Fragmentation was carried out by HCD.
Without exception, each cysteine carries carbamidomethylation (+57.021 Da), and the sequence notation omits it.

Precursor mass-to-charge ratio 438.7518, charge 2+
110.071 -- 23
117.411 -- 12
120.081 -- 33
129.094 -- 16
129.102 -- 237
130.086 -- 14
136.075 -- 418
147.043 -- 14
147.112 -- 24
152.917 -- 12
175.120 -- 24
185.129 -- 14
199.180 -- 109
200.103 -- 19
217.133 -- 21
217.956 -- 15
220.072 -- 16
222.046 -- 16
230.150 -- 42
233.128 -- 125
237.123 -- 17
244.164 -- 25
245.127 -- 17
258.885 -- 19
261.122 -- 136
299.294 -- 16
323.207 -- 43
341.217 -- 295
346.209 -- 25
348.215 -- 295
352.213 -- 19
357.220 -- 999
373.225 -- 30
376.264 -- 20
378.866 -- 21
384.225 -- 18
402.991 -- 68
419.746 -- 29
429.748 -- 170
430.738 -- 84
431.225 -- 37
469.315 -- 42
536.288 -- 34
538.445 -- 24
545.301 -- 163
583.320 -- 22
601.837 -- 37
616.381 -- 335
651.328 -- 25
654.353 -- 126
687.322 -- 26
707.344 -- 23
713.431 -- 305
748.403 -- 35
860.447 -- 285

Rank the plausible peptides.
YPFKPPK 0.99

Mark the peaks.
imm F	120.081
y1-H2O+	129.102
y1-NH3+	130.086
imm Y	136.075
y1+	147.112
internal PF-CO	217.133
a2+	233.128
y2+	244.164
internal PF	245.127
b2+	261.122
y3-H2O+	323.207
y3+	341.217
y6++	357.220
internal PFK	373.225
parent-H2O++	429.748
y4+	469.315
b4+	536.288
y5+	616.381
y6+	713.431